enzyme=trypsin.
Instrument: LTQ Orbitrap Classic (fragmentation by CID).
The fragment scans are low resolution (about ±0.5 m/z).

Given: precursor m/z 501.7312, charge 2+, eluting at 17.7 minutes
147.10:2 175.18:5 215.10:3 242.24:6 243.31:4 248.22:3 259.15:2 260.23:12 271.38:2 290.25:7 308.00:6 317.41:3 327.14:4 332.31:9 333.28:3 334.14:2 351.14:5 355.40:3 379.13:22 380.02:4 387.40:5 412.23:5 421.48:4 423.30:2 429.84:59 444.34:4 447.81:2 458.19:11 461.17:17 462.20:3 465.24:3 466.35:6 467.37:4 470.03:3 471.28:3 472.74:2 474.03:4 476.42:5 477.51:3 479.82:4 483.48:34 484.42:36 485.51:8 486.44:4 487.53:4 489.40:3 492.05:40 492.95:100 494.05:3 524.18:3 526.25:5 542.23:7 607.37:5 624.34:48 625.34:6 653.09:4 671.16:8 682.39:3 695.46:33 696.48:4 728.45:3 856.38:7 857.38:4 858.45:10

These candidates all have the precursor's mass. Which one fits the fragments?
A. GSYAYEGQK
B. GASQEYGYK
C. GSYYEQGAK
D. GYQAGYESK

A

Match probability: 99%
Fragment assignments:
precursor-18^2 492.95
y7^2 429.84
y5 624.34
y6 695.46
b4 379.13
y4 461.17
y7 858.45
y3 332.31
b6 671.16
b8 856.38
b3-18 290.25
b5 542.23
b3 308.00
y5 13C 625.34
b4 13C 380.02
b8 13C 857.38
y6 13C 696.48
b5-18 524.18
b7 728.45
y4 13C 462.20
y1 147.10